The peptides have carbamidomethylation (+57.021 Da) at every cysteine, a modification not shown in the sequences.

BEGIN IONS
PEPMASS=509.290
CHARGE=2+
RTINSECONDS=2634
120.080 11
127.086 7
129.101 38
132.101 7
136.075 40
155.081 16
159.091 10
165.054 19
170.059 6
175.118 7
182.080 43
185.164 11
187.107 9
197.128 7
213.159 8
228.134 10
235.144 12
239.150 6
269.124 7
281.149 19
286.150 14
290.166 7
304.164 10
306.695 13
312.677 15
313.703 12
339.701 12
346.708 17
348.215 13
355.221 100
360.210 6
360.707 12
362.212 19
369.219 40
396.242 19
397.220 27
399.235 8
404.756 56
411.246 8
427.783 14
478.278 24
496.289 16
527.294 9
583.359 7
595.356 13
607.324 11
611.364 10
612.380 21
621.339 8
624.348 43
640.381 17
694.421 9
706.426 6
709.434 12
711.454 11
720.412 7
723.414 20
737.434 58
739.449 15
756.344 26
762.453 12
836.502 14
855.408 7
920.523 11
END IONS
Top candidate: PGGGKVQIVY
Estimated confidence: firm
Modifications: none
Elemental formula: C47H76N12O13
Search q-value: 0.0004
Observed mass: 1016.565 Da
Termini: one end was not made by the enzyme
Peak labels: a2 at 127.09; immonium Y at 136.08; b2 at 155.08; y1 at 182.08; b4 at 269.12; y2 at 281.15; b7-NH3++ at 304.16; b7++ at 312.68; b8-H2O++ at 360.21; b8-NH3++ at 360.71; b8++ at 369.22; b5 at 397.22; b6-H2O at 478.28; b6 at 496.29; b7-NH3 at 607.32; b7 at 624.35; a8 at 709.43; b8-NH3 at 720.41; b8 at 737.43; b9 at 836.50; y9 at 920.52

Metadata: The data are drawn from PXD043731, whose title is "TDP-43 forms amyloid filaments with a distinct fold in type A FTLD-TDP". Sampled organism(s): Homo sapiens. Proteins were proteolysed with chymotrypsin. Fragment spectra were generated by HCD and measured on Orbitrap Eclipse.